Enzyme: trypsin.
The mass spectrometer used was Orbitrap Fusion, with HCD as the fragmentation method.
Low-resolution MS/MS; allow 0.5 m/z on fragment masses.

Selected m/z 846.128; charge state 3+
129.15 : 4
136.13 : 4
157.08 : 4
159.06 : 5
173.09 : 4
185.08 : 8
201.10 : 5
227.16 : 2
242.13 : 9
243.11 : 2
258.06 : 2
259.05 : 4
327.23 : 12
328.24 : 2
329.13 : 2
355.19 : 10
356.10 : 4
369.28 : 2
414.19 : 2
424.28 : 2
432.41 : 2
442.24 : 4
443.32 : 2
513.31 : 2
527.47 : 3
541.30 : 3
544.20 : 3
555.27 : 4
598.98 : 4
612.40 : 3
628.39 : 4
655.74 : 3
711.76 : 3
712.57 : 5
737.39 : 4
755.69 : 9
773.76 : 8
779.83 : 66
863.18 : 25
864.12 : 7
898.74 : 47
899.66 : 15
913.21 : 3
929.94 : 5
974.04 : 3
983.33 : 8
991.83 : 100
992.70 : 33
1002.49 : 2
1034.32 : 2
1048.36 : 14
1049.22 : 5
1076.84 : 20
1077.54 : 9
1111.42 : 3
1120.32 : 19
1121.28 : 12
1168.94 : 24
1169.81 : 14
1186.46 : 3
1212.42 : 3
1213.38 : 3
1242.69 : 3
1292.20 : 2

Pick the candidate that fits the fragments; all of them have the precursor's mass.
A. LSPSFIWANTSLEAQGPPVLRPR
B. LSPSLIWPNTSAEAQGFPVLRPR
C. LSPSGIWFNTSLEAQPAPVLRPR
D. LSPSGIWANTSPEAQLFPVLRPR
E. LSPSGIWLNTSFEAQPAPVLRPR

Candidate D: LSPSGIWANTSPEAQLFPVLRPR.

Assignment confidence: 99%
Marked peaks: y4 at 541.30; y6 at 737.39; y10^2+ at 598.98; y13^2+ at 755.69; y15^2+ at 863.18; y16^2+ at 898.74; y17^2+ at 991.83; y18^2+ at 1048.36; y19^2+ at 1076.84; y20^2+ at 1120.32; y21^2+ at 1168.94; y21^3+ at 779.83; y22^2+ at 1212.42; b2 at 201.10; b5 at 442.24; b6 at 555.27; y1-H2O at 157.08; y17-NH3^2+ at 983.33; b5-H2O at 424.28; a2 at 173.09; imm. W at 159.06